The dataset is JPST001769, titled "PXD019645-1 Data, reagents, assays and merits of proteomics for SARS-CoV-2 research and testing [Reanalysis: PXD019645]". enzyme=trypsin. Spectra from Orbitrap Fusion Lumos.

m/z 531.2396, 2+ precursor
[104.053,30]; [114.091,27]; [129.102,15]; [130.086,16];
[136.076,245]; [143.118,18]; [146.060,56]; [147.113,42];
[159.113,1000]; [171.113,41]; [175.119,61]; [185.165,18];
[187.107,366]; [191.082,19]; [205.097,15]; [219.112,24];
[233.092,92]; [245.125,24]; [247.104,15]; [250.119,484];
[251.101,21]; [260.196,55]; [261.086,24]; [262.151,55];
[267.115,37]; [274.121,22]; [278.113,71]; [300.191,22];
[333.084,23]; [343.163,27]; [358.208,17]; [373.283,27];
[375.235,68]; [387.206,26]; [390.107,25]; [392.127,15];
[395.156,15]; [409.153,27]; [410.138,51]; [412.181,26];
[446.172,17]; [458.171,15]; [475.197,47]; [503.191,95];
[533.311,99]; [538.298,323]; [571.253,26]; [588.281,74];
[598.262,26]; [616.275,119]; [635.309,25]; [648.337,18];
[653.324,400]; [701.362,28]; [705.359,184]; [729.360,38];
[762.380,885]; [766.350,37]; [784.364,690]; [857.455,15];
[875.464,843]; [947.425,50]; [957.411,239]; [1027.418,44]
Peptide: NYMDYLSR
Est. probability: 0.99
Modifications: none; Chemical formula: C46H68N12O15S; Monoisotopic mass: 1060.4648 Da; Precursor mass error: -0.1 ppm; Explained intensity: 35%; Bonds covered: 7 of 7
Peak annotations: 175.119 [y1 +R], 262.151 [y2 +S], 375.235 [y3 +L], 538.298 [y4 +Y], 653.324 [y5 +D], 784.364 [y6 +M], 947.425 [y7 +Y], 278.113 [b2 +NY], 409.153 [b3 +M], 245.125 [y2-NH3], 358.208 [y3-NH3], 635.309 [y5-H2O], 766.350 [y6-H2O], 261.086 [b2-NH3], 392.127 [b3-NH3], 250.119 [a2], 410.138 [internal YMD], 104.053 [imm M], 136.076 [imm Y]